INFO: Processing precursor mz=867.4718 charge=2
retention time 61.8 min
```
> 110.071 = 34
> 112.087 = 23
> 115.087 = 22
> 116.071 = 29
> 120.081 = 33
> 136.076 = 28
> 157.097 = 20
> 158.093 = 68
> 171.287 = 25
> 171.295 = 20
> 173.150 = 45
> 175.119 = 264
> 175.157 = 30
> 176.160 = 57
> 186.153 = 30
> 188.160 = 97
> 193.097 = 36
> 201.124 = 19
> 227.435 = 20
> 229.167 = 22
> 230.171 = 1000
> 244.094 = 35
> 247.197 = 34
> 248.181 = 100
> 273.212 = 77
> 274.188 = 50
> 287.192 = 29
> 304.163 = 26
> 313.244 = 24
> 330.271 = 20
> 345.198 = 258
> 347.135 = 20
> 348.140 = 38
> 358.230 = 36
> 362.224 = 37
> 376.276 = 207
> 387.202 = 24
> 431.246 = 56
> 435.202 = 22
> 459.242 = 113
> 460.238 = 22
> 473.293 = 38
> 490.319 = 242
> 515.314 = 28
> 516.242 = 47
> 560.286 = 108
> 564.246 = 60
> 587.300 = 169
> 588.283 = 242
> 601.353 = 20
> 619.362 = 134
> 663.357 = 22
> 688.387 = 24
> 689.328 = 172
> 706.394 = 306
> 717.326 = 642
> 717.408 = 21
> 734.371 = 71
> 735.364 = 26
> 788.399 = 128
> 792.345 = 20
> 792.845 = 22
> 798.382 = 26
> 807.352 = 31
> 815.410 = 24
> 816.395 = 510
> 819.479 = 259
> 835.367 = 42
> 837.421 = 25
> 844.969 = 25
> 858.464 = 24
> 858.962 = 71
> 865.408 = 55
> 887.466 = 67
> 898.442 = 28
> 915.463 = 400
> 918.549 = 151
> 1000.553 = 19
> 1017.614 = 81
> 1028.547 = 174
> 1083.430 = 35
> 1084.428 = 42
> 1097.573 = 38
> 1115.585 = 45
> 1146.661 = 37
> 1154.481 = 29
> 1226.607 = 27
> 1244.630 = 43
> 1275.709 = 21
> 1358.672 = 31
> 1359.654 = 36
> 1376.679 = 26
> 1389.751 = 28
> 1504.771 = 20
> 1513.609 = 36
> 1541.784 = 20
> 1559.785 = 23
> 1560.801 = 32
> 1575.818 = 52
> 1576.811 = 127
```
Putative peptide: [TMT6plex]-DNEEVVLSENK[TMT6plex]
Confidence: very high
Alternative assignments: none close
Elemental formula: C68[13C]8H126N16[15N]2O27
Calculated mass: 1732.9249 Da
Backbone bonds with an ion: 10 of 10
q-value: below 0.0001
Observed mass: 1732.929 Da
Assigned peaks:
m/z 376.276: y1
m/z 490.319: y2
m/z 619.362: y3
m/z 706.394: y4
m/z 819.479: y5
m/z 918.549: y6
m/z 1017.614: y7
m/z 1146.661: y8
m/z 1275.709: y9
m/z 1389.751: y10
m/z 345.198: b1
m/z 459.242: b2
m/z 588.283: b3
m/z 717.326: b4
m/z 816.395: b5
m/z 915.463: b6
m/z 1028.547: b7
m/z 1115.585: b8
m/z 1244.630: b9
m/z 1358.672: b10
m/z 473.293: y2-NH3
m/z 601.353: y3-H2O
m/z 688.387: y4-H2O
m/z 798.382: b5-H2O
m/z 898.442: b6-NH3
m/z 1097.573: b8-H2O
m/z 1226.607: b9-H2O
m/z 431.246: a2
m/z 560.286: a3
m/z 689.328: a4
m/z 788.399: a5
m/z 887.466: a6
m/z 1000.553: a7
m/z 858.464: parent-H2O++
m/z 858.962: parent-NH3++
m/z 201.124: int(LS)
m/z 244.094: int(NE)
m/z 230.171: cleaved tag

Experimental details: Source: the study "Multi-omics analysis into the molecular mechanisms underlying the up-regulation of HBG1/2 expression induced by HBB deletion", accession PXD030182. The material is from Homo sapiens. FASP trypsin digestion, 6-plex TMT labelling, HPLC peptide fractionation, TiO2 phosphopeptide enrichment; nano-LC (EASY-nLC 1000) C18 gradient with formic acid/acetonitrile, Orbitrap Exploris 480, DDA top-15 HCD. Proteins were subjected to digestion with trypsin. Fragmentation type: HCD.